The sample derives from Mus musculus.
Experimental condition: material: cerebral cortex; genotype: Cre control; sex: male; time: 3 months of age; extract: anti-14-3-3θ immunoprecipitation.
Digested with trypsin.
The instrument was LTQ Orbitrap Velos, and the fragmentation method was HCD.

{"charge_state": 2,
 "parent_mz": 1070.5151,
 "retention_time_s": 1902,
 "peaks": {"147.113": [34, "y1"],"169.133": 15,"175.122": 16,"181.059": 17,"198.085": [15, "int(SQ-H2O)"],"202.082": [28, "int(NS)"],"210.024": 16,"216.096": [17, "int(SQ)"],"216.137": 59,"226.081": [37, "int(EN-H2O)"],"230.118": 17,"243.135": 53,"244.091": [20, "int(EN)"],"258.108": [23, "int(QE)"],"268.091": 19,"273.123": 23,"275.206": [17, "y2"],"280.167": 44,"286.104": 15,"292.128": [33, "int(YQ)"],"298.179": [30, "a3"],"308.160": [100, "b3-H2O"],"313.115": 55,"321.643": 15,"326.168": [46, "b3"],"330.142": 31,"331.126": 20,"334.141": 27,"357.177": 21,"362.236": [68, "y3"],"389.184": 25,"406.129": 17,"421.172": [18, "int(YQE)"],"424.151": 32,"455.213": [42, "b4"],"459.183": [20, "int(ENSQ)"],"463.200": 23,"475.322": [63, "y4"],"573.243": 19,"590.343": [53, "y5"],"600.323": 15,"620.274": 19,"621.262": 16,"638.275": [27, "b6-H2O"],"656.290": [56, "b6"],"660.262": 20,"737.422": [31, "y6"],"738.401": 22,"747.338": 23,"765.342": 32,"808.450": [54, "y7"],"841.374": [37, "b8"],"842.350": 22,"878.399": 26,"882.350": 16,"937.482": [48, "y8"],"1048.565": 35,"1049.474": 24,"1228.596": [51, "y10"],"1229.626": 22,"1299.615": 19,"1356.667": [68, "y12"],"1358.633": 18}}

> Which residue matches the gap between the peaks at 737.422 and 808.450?
gap=71.028; residue=alanine (A); residue mass=71.037

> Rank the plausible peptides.
[Gln->pyro-Glu]-QTIENSQGAYQEAFDISKK
ID confidence: 99%

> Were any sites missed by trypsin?
1, after K18.

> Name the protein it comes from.
14-3-3 protein theta (Ywhaq, P68254), residues 140 to 158.

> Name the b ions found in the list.
b3, b4, b6 and b8.